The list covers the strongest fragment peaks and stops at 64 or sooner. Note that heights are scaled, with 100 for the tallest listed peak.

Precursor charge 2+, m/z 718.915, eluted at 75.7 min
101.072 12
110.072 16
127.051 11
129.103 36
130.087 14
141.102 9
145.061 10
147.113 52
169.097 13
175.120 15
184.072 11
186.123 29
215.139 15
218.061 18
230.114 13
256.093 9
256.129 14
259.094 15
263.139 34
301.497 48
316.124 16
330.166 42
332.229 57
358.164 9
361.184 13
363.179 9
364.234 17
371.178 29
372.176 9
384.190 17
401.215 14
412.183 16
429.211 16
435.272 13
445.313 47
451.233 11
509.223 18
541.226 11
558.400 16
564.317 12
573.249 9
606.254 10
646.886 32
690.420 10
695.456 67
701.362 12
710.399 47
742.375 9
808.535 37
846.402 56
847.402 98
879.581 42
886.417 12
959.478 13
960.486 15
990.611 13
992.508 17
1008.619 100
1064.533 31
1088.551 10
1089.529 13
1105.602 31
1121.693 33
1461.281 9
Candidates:
1. GSGNLEAIHIIK(+57.02)K (65%)
2. GSGNLEAIHLIK(+57.02)K (25%)
Observed mass: 1435.815 Da
Peak assignments, taking the likeliest candidate: 110.072 imm. H, 127.051 b2-H2O, 129.103 y1-H2O, 130.087 y1-NH3, 145.061 b2, 147.113 y1, 184.072 b3-H2O, 316.124 b4, 332.229 y2, 364.234 internal IHI, 401.215 a5, 412.183 b5-NH3, 429.211 b5, 435.272 internal AIHI, 445.313 y3, 451.233 internal EAIH, 541.226 b6-NH3, 558.400 y4, 646.886 y11²⁺, 695.456 y5, 710.399 precursor-NH3²⁺, 742.375 b8, 808.535 y6, 879.581 y7, 990.611 y8-H2O, 992.508 b10, 1008.619 y8, 1105.602 b11, 1121.693 y9

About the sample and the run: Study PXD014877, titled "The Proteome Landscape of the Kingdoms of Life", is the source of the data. Experimental condition: organism: Gallus gallus; fraction: high-pH fraction 7. The proteins had been digested by trypsin. Which instrument and fragmentation? Q Exactive and HCD.